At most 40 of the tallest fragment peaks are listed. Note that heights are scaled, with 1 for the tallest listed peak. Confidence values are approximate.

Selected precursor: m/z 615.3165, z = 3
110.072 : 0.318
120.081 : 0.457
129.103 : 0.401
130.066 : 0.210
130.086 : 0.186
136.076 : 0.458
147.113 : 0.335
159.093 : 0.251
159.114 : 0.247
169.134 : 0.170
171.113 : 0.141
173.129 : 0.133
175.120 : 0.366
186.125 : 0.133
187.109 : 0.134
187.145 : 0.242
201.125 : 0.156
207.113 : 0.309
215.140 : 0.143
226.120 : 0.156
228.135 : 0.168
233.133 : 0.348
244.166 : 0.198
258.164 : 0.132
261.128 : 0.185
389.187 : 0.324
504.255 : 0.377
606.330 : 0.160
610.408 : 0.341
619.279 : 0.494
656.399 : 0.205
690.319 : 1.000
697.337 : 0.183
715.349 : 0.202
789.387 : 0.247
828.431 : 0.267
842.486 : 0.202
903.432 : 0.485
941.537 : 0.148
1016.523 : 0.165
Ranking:
1. M[Oxidation]IQPQTLLNVADNSGAR (very high, 99%)
Modified residues: oxidation on M1
Molecular formula: C76H130N24O27S
Calculated mass: 1842.9258 Da
Share of listed intensity explained: 51%
Bond coverage: 10 of 16
Precursor neutral mass: 1842.928 Da
Order not shown by the fragments: M1-I2, P4-T6, N13-A16
Marked peaks:
110.072 : 0.318 ?
120.081 : 0.457 ?
129.103 : 0.401 ?
130.066 : 0.210 ?
130.086 : 0.186 ?
136.076 : 0.458 ?
147.113 : 0.335 ?
159.093 : 0.251 ?
159.114 : 0.247 ?
169.134 : 0.170 ?
171.113 : 0.141 int VA
173.129 : 0.133 ?
175.120 : 0.366 y1
186.125 : 0.133 ?
187.109 : 0.134 ?
187.145 : 0.242 int TL-CO
201.125 : 0.156 ?
207.113 : 0.309 ?
215.140 : 0.143 int TL
226.120 : 0.156 int QP
228.135 : 0.168 int LN
233.133 : 0.348 a2
244.166 : 0.198 ?
258.164 : 0.132 ?
261.128 : 0.185 b2
389.187 : 0.324 b3
504.255 : 0.377 y5
606.330 : 0.160 ?
610.408 : 0.341 ?
619.279 : 0.494 y6
656.399 : 0.205 ?
690.319 : 1.000 y7
697.337 : 0.183 b6-H2O
715.349 : 0.202 b6
789.387 : 0.247 y8
828.431 : 0.267 b7
842.486 : 0.202 ?
903.432 : 0.485 y9
941.537 : 0.148 ?
1016.523 : 0.165 y10

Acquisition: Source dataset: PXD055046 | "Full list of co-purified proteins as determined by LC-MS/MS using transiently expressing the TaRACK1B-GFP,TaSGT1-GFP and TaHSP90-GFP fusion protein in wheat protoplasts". The sample is from Triticum aestivum. Recorded for this sample: material: protoplasts; genotype: transient expression of TaSGT1-GFP; treatment: bait TaSGT1-GFP; time: 16 h after transfection; extract: immunoprecipitation eluate. The enzyme used for digestion was trypsin. Method used for fragmentation: HCD.